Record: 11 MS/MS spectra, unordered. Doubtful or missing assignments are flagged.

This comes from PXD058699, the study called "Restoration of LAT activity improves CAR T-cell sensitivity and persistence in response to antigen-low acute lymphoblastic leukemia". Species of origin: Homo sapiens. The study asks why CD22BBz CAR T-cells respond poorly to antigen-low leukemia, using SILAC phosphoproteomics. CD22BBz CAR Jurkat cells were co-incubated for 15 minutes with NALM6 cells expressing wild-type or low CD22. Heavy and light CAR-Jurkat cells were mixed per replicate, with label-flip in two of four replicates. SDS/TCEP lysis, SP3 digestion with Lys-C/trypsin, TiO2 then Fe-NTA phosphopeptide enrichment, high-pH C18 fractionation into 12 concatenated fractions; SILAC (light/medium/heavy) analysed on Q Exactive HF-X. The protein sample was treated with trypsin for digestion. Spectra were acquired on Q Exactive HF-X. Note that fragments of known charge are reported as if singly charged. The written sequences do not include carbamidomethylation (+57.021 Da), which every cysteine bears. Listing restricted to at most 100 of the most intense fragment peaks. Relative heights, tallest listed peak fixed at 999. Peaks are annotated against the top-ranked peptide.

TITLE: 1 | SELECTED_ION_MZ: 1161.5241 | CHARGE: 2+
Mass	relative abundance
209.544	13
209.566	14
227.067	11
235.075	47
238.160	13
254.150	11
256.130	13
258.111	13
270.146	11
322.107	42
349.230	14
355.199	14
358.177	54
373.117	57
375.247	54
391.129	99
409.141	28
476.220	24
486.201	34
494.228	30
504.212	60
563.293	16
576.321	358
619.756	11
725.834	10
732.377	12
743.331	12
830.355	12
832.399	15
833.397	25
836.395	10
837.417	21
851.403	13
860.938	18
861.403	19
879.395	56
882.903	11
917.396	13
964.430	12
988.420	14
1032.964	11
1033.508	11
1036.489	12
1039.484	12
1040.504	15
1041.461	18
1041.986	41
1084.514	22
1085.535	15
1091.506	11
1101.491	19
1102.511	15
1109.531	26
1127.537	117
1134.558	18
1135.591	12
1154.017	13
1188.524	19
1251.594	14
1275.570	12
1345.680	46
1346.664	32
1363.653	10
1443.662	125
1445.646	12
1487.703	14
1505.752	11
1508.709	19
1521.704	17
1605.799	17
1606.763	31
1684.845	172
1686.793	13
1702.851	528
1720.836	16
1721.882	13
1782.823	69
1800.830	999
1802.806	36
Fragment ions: 238.160 y2; 576.321 y6; 830.355 y8; 917.396 y9; 988.420 y10; 1101.491 y11; 1188.524 y12; 1275.570 y13; 1443.662 y15; 1800.830 y18; 235.075 b2; 322.107 b3; 409.141 b4; 879.395 b8; 732.377 y8-H3PO4; 1345.680 y15-H3PO4; 1605.799 y17-H3PO4; 1702.851 y18-H3PO4; 1782.823 y18-H2O; 258.111 b3-CH4SO; 391.129 b4-H2O; 504.212 b5-H2O; 851.403 a8; 256.130 internal-PAS; 358.177 internal-PPY
Shortlist:
1) SM[Oxidation]SSIPPYPASSLASSS[Phospho]PPGSGR[Label:13C(6)]	95%
Molecular formula: C88[13C]6H151N26O38PS
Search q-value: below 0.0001
From protein: Liprin-alpha-1 (PPFIA1, Q13136)
Neutral mass: 2321.034 Da
Order not fixed by the main ion series: S1-M2, P6-Y8, P9-A10, S16-S17, P18-S21, G22-R23

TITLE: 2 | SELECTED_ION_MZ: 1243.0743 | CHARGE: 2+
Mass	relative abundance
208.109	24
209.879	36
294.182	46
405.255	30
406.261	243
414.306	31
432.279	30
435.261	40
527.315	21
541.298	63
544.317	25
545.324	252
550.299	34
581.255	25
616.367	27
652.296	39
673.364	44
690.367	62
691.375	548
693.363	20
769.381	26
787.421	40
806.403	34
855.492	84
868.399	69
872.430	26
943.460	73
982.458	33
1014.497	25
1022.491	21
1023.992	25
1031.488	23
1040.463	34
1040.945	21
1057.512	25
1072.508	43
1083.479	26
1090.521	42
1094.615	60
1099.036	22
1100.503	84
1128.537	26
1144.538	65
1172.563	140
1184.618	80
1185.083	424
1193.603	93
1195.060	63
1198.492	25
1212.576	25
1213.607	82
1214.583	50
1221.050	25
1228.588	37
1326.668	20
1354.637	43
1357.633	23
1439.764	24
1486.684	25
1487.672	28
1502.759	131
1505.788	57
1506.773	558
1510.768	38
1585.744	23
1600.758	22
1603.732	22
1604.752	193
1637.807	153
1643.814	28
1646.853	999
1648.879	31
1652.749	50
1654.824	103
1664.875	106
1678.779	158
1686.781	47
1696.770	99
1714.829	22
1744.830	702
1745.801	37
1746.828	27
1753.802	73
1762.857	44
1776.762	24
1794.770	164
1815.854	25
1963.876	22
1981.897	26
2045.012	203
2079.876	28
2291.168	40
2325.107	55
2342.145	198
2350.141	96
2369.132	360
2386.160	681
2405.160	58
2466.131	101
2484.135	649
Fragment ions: 406.261 y4; 691.375 y7; 806.403 y8; 943.460 y9; 1072.508 y10; 1228.588 y12; 1357.633 y13; 1486.684 y14; 1585.744 y15; 1686.781 y16; 1815.854 y17; 2045.012 y19; 1794.770 b16; 2079.876 b19; 1040.463 b19++; 673.364 y7-H2O; 1014.497 y19-NH3++; 1057.512 y20-H2O++; 652.296 b6-H2O; 982.458 b9-NH3; 1696.770 b16-H3PO4; 1776.762 b16-H2O; 1981.897 b19-H3PO4
Shortlist:
1) T[Phospho]ATSPK[Label:2H(4)]ETVEEGVEHDPGMPASK[Label:2H(4)]	65%
2) TATS[Phospho]PK[Label:2H(4)]ETVEEGVEHDPGMPASK[Label:2H(4)]	35%
Localization is not certain.
From protein: Histone-lysine N-methyltransferase, H3 lysine-36 specific (NSD1, Q96L73)
Neutral mass: 2484.134 Da

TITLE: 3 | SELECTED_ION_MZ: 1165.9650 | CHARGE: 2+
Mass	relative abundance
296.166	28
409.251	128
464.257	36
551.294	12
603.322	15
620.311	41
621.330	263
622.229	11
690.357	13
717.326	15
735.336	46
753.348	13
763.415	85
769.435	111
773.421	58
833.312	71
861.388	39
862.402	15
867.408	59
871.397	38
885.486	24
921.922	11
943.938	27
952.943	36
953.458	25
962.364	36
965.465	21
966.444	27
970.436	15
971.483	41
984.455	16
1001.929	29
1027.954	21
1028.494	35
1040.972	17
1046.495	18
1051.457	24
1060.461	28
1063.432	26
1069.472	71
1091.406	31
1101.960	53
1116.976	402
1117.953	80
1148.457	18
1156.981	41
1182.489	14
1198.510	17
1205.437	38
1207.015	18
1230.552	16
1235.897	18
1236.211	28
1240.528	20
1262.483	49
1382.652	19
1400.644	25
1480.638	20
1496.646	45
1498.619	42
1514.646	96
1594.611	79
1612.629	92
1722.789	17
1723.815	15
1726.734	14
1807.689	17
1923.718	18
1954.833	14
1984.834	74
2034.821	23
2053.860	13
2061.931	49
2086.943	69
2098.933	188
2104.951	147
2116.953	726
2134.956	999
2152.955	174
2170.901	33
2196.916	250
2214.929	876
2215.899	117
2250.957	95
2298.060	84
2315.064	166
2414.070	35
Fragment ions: 296.166 y2; 409.251 y3; 621.330 y5; 1069.472 y9; 1240.528 y11; 1498.619 y13; 464.257 b4; 551.294 b5; 833.312 b7; 962.364 b8; 1091.406 b9; 1205.437 b10; 1262.483 b11; 603.322 y5-H2O; 690.357 y6-H3PO4; 971.483 y9-H3PO4; 1051.457 y9-H2O; 1028.494 y10-H3PO4; 1400.644 y13-H3PO4; 1001.929 y18-H3PO4++; 620.311 b6-H3PO4; 735.336 b7-H3PO4; 1612.629 b15-H3PO4; 1116.976 precursor-H3PO4++; 1156.981 precursor-H2O++
Shortlist:
1) TEAR[Label:13C(6)]SS[Phospho]DEENGPPSS[Phospho]PDLDR[Label:13C(6)]	80%
2) TEAR[Label:13C(6)]S[Phospho]SDEENGPPSS[Phospho]PDLDR[Label:13C(6)]	15%
Localization is not certain.
From protein: Proline-rich AKT1 substrate 1 (AKT1S1, Q96B36)
Neutral mass: 2329.915 Da

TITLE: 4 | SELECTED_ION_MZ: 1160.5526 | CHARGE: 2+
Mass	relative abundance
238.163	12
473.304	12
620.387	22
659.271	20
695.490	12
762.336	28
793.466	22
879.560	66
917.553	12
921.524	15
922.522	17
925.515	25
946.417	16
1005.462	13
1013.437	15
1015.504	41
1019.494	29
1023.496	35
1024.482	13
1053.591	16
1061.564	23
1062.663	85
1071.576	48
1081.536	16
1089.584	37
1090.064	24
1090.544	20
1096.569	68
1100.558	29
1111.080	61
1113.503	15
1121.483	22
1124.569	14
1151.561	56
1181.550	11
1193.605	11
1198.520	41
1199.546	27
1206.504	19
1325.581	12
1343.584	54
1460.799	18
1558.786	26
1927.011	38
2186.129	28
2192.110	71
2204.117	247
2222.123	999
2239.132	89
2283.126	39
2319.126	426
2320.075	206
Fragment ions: 238.163 y2; 620.387 y6; 879.560 y8; 1558.786 y15; 1081.536 y20++; 762.336 b7; 946.417 b9; 1460.799 y15-H3PO4; 1927.011 y19-H3PO4; 1343.584 b14-H3PO4; 1151.561 precursor-H2O++
Shortlist:
1) GTHHSQNPSPGSSS[Phospho]PR[Label:13C(6)]PSVVGR[Label:13C(6)]	65%
2) GTHHSQNPSPGS[Phospho]SSPR[Label:13C(6)]PSVVGR[Label:13C(6)]	10%
3) GTHHSQNPSPGSS[Phospho]SPR[Label:13C(6)]PSVVGR[Label:13C(6)]	10%
Localization is not certain.
From protein: Rotatin (RTTN, Q86VV8)
Neutral mass: 2319.091 Da

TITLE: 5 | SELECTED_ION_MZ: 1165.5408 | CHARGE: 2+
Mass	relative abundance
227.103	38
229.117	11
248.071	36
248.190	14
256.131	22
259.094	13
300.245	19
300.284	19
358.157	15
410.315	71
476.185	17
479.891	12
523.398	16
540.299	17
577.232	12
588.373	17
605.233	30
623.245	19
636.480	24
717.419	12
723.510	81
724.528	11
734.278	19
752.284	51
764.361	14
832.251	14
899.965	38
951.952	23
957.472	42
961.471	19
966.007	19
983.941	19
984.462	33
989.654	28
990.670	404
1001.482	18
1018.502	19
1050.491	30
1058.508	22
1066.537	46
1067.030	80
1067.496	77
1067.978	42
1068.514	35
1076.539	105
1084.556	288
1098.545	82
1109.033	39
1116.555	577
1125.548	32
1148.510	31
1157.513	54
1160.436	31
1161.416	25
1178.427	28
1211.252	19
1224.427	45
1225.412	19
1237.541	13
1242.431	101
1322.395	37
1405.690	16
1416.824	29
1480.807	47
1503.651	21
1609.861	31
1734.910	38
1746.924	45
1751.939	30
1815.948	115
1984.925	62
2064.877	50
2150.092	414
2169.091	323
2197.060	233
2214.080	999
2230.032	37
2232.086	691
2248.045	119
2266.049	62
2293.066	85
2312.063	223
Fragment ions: 248.190 y2; 410.315 y3; 523.398 y4; 636.480 y5; 723.510 y6; 990.670 y9; 1480.807 y13; 1609.861 y14; 1746.924 y15; 957.472 y16++; 1050.491 y18++; 1416.824 y13-CH4SO; 1815.948 y16-H3PO4; 966.007 y17-H3PO4++; 1018.502 y18-CH4SO++; 623.245 b6-H3PO4; 752.284 b7-H3PO4; 832.251 b7-H2O; 1242.431 b11-H3PO4; 1322.395 b11-H2O; 1984.925 b18-H3PO4; 2064.877 b18-H2O; 1116.555 precursor-H3PO4++
Shortlist:
1) ETADS[Phospho]HENNM[Oxidation]DGPISLIR[Label:13C(6)]PK[Label:2H(4)]	98%
Molecular formula: C86[13C]6H147[2H]4N28O38PS
From protein: Zinc finger protein Helios (IKZF2, Q9UKS7)
Neutral mass: 2329.067 Da
Order not fixed by the main ion series: E1-T2, A3-D4, N8-D11, G12-I14, P19-K20

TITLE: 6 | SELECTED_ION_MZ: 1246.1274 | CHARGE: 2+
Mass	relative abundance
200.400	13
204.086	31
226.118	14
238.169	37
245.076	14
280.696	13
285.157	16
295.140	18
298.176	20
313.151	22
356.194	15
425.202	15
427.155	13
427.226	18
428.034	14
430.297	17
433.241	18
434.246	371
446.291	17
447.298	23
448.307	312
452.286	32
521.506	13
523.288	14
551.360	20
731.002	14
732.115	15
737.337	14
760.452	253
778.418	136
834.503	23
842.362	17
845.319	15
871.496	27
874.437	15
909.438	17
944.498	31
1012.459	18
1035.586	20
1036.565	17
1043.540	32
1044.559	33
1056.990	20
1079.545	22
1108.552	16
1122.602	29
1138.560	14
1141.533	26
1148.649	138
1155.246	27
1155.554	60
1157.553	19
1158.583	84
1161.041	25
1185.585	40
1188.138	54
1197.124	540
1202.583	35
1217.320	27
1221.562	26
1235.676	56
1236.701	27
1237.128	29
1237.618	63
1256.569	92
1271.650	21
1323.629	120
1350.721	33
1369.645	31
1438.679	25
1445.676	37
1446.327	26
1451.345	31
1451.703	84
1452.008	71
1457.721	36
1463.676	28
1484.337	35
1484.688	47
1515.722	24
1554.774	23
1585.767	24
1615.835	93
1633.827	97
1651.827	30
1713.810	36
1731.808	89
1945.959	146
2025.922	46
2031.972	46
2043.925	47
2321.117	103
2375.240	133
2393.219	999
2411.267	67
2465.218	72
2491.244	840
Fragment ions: 238.169 y2; 448.307 y4; 760.452 y7; 1035.586 y9; 1122.602 y10; 1235.676 y11; 1350.721 y12; 1713.810 y15; 778.418 b8; 1141.533 b11; 1256.569 b12; 1369.645 b13; 1731.808 b16; 2043.925 b19; 430.297 y4-H2O; 871.496 y8-NH3; 1615.835 y15-H3PO4; 1138.560 y21-NH3++; 944.498 b10-H3PO4; 1043.540 b11-H3PO4; 1158.583 b12-H3PO4; 1271.650 b13-H3PO4; 1438.679 b14-H2O; 1585.767 b15-H2O; 1633.827 b16-H3PO4; 1945.959 b19-H3PO4; 2025.922 b19-H2O; 1197.124 precursor-H3PO4++; 1237.128 precursor-H2O++; 1237.618 precursor-NH3++; 2491.244 precursor; 295.140 internal-QPS-H2O; 298.176 internal-PLS; 313.151 internal-QPS; 523.288 internal-PSQPL
Shortlist:
1) VVSSEGGR[Label:13C(6)]PS[Phospho]VDLSFQPSQPLSK[Label:2H(4)]	90%
Molecular formula: C98[13C]6H166[2H]4N29O39P
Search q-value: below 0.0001
From protein: Tuberin (TSC2, P49815)
Neutral mass: 2490.240 Da
Order not fixed by the main ion series: V1-R8, P9-V11, F15-Q16, P17-Q19, P20-L21, S22-K23

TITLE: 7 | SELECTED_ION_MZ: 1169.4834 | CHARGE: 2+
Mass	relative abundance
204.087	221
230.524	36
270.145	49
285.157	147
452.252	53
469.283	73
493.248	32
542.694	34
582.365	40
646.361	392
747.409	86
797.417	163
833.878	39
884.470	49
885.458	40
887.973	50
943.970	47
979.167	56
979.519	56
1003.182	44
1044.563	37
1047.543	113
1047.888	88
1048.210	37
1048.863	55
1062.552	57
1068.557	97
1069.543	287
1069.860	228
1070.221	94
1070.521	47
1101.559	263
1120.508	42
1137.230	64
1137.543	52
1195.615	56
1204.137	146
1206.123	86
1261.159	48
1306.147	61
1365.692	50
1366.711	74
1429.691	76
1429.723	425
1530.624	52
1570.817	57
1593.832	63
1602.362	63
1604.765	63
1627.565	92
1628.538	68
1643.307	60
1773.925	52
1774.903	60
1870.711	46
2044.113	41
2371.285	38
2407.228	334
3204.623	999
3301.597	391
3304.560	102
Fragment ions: 1627.565 y15; 285.157 b3; 469.283 b5; 582.365 b6; 452.252 b5-NH3; 1120.508 precursor-H3PO4++
Shortlist:
1) NGILAIEGTGSDVDDDM[Oxidation]S[Phospho]GDEK[Label:2H(4)]	55%
Neutral mass: 2336.952 Da

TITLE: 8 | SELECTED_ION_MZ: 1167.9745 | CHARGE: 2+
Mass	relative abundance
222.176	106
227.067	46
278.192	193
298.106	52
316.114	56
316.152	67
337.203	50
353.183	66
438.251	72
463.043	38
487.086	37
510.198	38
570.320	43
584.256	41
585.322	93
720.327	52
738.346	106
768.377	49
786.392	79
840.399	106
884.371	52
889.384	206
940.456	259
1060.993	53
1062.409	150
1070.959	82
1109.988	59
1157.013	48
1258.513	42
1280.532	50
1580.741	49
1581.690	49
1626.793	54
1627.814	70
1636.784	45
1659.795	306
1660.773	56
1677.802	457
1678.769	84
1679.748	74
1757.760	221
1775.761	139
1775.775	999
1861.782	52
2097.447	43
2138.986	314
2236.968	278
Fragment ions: 222.176 y2; 337.203 y3; 438.251 y4; 585.322 y5; 940.456 y8; 1581.690 y14; 1775.761 y16; 1580.741 y15-H3PO4; 1677.802 y16-H3PO4; 1757.760 y16-H2O; 227.067 b2-H2O; 298.106 internal-GEE-H2O; 316.114 internal-GEE; 353.183 internal-PPGT
Shortlist:
1) EDGEEPPGTSQTS[Phospho]PEEFTDAK[Label:2H(4)]	70%
2) EDGEEPPGTSQT[Phospho]SPEEFTDAK[Label:2H(4)]	10%
3) EDGEEPPGTS[Phospho]QTSPEEFTDAK[Label:2H(4)]	5%
Localization is not certain.
From protein: U3 small nucleolar RNA-associated protein 25 homolog (UTP25, Q68CQ4)
Neutral mass: 2333.934 Da

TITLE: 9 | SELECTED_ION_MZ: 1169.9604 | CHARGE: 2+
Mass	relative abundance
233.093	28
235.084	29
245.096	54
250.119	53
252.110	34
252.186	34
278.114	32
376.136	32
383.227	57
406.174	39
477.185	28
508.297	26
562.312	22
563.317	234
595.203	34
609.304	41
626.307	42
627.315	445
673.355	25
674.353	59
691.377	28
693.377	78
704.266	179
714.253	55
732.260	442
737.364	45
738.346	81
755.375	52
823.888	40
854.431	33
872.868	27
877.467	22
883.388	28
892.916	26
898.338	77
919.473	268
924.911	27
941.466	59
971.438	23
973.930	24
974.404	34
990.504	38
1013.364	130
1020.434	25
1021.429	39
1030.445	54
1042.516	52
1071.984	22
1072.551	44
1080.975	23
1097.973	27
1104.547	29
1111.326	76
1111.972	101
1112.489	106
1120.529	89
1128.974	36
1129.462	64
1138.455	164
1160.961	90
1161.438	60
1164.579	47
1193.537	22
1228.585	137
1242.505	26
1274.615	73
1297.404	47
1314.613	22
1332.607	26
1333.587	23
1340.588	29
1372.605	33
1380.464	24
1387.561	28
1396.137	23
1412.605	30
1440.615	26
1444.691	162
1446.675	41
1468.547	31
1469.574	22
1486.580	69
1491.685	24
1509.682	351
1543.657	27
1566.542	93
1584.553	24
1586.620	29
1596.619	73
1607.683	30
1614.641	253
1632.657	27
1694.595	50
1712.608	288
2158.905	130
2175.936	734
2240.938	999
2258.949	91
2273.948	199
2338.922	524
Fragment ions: 252.186 y2; 383.227 y3; 627.315 y5; 755.375 y6; 941.466 y8; 1042.516 y9; 1228.585 y11; 872.868 y15++; 278.114 b3; 595.203 b6; 732.260 b7; 1297.404 b12; 1584.553 b15; 1712.608 b16; 563.317 y5-CH4SO; 609.304 y5-H2O; 691.377 y6-CH4SO; 737.364 y6-H2O; 738.346 y6-NH3; 1509.682 y14-H3PO4; 924.911 y17-H3PO4++; 714.253 b7-H2O; 898.338 b9-H3PO4; 1013.364 b10-H3PO4; 1486.580 b15-H3PO4; 1566.542 b15-H2O; 1614.641 b16-H3PO4; 1694.595 b16-H2O; 250.119 a3; 704.266 a7; 1160.961 precursor-H2O++; 2338.922 precursor; 376.136 internal-PM[Oxidation]M; 477.185 internal-PM[Oxidation]MT
Shortlist:
1) YGGDSDHPS[Phospho]DGETSVQPM[Oxidation]MTK[Label:2H(4)]	95%
Molecular formula: C91H136[2H]4N25O41PS2
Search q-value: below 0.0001
From protein: Microprocessor complex subunit DGCR8 (DGCR8, Q8WYQ5)
Neutral mass: 2337.906 Da
Order not fixed by the main ion series: Y1-G3, D4-D6, P8-D10, G11-E12, S14-V15, P17-M18, T20-K21

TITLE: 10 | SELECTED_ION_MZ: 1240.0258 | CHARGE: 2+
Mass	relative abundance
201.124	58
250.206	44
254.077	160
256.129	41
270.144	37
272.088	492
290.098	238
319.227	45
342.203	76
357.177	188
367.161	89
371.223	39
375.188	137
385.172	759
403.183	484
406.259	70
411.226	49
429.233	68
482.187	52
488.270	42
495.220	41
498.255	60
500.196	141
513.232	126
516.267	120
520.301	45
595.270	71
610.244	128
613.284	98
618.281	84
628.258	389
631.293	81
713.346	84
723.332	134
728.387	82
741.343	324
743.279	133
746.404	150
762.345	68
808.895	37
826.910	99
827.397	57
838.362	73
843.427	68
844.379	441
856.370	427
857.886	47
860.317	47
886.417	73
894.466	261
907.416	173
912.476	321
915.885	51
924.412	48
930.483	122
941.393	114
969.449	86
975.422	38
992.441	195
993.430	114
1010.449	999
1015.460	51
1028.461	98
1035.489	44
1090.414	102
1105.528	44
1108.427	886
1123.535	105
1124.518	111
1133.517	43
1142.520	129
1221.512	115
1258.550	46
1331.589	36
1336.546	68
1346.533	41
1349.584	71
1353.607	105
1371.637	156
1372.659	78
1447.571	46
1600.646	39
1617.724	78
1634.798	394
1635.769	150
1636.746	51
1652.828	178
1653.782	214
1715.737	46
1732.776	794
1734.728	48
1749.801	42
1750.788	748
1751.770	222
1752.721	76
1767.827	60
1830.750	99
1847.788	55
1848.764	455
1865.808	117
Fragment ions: 250.206 y2; 618.281 y5; 844.379 y7; 1108.427 y9; 1221.512 y10; 1336.546 y11; 1848.764 y16; 290.098 b3; 403.183 b4; 516.267 b5; 631.293 b6; 886.417 b9; 1015.460 b10; 1258.550 b12; 1371.637 b13; 319.227 y3-H3PO4; 406.259 y4-H3PO4; 520.301 y5-H3PO4; 746.404 y7-H3PO4; 1010.449 y9-H3PO4; 1090.414 y9-H2O; 1123.535 y10-H3PO4; 1447.571 y12-NH3; 1750.788 y16-H3PO4; 1830.750 y16-H2O; 915.885 y16-H2O++; 1865.808 y17-H3PO4; 1133.517 y21-H3PO4++; 272.088 b3-H2O; 385.172 b4-H2O; 498.255 b5-H2O; 613.284 b6-H2O; 1353.607 b13-H2O; 375.188 a4; 488.270 a5; 201.124 internal-SI; 256.129 internal-PGT; 342.203 internal-IID; 357.177 internal-QDL; 429.233 internal-SIID; 513.232 internal-PGTEQ; 628.258 internal-PGTEQD
Shortlist:
1) DSSIIDPGTEQDLPS[Phospho]PENSS[Phospho]VK[Label:2H(4)]	90%
2) DSSIIDPGTEQDLPS[Phospho]PENS[Phospho]SVK[Label:2H(4)]	10%
Localization is not certain.
Molecular formula: C96H153[2H]4N25O47P2
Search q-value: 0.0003
From protein: Ubiquitin carboxyl-terminal hydrolase 34 (USP34, Q70CQ2)
Neutral mass: 2478.037 Da
Order not fixed by the main ion series: D1-S3, P7-T9, P14-S15, P16-E17, N18-S20, V21-K22

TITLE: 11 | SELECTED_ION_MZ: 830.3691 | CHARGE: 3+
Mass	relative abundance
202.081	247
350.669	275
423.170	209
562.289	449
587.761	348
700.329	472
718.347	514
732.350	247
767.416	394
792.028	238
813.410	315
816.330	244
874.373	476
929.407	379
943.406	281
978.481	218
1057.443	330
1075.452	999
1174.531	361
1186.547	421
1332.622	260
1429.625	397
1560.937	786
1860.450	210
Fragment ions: 562.289 y4; 816.330 y6; 929.407 y7; 1186.547 y10; 874.373 b8; 1075.452 b10; 1174.531 b11; 587.761 b11++; 718.347 y6-H3PO4; 943.406 b9-H2O; 1057.443 b10-H2O; 1429.625 b14-H2O
Shortlist:
1) R[Label:13C(6)]SSAGS[Phospho]LESNVEGSIISS[Phospho]PHM[Oxidation]R[Label:13C(6)]	30%
2) R[Label:13C(6)]S[Phospho]SAGSLESNVEGSIISS[Phospho]PHM[Oxidation]R[Label:13C(6)]	25%
3) R[Label:13C(6)]SS[Phospho]AGSLESNVEGSIISS[Phospho]PHM[Oxidation]R[Label:13C(6)]	25%
Localization is not certain.
From protein: Isoform 3 of IQ motif and SEC7 domain-containing protein 1 (IQSEC1, Q6DN90-3)
Neutral mass: 2488.085 Da